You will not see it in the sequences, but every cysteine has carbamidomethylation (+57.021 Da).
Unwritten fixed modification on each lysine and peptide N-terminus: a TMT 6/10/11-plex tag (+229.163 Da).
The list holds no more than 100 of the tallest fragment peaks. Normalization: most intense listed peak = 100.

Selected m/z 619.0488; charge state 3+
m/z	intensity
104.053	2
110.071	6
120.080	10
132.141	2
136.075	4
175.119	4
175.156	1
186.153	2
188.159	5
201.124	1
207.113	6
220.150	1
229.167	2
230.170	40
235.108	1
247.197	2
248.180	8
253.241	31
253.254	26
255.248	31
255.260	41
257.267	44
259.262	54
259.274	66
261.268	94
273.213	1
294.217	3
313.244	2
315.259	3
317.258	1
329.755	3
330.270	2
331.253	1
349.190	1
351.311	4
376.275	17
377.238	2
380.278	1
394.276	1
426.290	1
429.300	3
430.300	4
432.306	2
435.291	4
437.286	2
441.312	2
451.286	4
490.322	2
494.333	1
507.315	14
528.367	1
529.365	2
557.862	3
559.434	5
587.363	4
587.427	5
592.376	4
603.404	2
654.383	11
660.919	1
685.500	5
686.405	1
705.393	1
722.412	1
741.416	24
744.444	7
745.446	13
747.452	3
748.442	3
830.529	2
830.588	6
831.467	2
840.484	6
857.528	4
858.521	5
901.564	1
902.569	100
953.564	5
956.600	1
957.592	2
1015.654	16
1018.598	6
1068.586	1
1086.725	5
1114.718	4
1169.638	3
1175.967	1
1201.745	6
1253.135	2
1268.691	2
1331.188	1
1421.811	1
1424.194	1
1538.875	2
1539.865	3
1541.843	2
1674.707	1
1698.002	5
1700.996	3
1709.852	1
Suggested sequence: KVTDLVSFMK
Reliability: near certain
Close rivals: none
PTMs: only the fixed ones
Formula: C77[13C]12H150N15[15N]3O21S
Calculated mass: 1854.1257 Da
Matched intensity: 33%
Backbone bonds with an ion: 9 of 9
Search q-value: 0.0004
Source protein: Protein disulfide isomerase family A, member 5 (MGAL_10B034982, A0A8B6H751)
Taxon: Mytilus galloprovincialis
Measured neutral mass: 1854.125 Da
What each peak is: imm(M) = 104.053; imm(F) = 120.080; cleaved tag = 230.170; b1++ = 294.217; y1 = 376.275; b3++ = 394.276; y2 = 507.315; b6++ = 557.862; a1 = 559.434; b1 = 587.427; b7-H2O++ = 592.376; y3 = 654.383; y4 = 741.416; y5 = 840.484; b4 = 902.569; y6 = 953.564; b5 = 1015.654; y7 = 1068.586; a6 = 1086.725; b6 = 1114.718; y8 = 1169.638; b7 = 1201.745

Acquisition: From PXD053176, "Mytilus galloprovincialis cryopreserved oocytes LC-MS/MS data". The analysed material came from Mytilus galloprovincialis. Sample conditions: material: oocytes; multiplexed conditions: seawater control, DMSO 1.5 M, ethylene glycol 1.5 M, each cryoprotectant with flash freezing or monitored slow freezing; fraction: 8. Digested with trypsin. Instrument of acquisition: LTQ Orbitrap Elite.